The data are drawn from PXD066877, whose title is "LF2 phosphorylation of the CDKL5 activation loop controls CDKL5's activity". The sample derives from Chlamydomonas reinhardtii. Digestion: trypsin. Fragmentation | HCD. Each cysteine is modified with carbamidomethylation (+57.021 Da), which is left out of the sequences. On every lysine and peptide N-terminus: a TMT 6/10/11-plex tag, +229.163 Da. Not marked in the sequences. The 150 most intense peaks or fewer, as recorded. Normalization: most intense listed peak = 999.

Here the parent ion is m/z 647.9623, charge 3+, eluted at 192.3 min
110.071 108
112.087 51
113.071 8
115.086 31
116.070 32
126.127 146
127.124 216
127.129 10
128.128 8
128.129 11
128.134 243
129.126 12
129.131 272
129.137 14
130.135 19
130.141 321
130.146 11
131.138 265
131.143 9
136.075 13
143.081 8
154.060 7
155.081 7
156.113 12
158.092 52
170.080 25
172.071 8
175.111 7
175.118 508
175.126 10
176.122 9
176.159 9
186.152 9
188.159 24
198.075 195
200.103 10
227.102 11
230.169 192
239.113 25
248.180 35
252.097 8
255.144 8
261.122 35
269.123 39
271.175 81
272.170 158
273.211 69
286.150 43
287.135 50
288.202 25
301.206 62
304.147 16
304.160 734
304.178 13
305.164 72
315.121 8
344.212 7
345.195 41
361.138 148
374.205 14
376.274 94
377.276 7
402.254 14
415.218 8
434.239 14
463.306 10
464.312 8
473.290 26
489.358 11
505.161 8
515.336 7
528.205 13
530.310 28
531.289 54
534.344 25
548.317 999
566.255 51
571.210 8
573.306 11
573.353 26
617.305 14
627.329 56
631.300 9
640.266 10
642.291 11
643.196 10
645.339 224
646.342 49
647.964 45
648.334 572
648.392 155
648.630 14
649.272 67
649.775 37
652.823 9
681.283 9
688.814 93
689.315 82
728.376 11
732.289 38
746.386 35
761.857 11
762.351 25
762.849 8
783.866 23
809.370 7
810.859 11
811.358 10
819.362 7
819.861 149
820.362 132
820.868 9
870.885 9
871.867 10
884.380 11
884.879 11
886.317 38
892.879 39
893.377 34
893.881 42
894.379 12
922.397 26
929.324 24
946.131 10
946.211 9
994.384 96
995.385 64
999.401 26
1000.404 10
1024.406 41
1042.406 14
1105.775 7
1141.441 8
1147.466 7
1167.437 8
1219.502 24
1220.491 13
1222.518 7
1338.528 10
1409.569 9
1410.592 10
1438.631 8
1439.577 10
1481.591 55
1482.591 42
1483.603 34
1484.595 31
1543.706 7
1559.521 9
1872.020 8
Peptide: ATAGDTHLGGEDFDER with a sodium ion in place of a proton (+21.982 Da) (unlocalised) (strong, 90%)
Measured neutral mass: 1940.865 Da
Assignments: y1 (175.118), y2 (304.160), y4 (566.255), y5 (681.283), b1 (301.206), b2 (402.254), b3 (473.290), b4 (530.310), b5 (645.339), b6 (746.386), b11^2 (631.300), b12^2 (688.814), b13^2 (762.351), b14^2 (819.861), b15^2 (884.380), y1-17 (158.092), y2-18 (286.150), y2-17 (287.135), y8-17 (929.324), y9-17 (1042.406), y11-18^2 (640.266), b5-18 (627.329), b6-18 (728.376), b14-18^2 (810.859), a1 (273.211), p-17^3 (642.291), p^3 (647.964), internal TH (239.113), imm(H) (110.071), imm(R-17) (112.087), tag ion (230.169), tag reporter (126.127), tag reporter (127.124), tag reporter (127.129), tag reporter (128.128), tag reporter (128.129), tag reporter (128.134), tag reporter (129.126), tag reporter (129.131), tag reporter (129.137), tag reporter (130.135), tag reporter (130.141), tag reporter (130.146), tag reporter (131.138), tag reporter (131.143), y1 13C (176.122), y2 13C (305.164), b5 13C (646.342), b12^2 13C (689.315), b13^2 13C (762.849), b14-18^2 13C (811.358), b14^2 13C (820.362), b14^2 13C2 (820.868), b15^2 13C (884.879)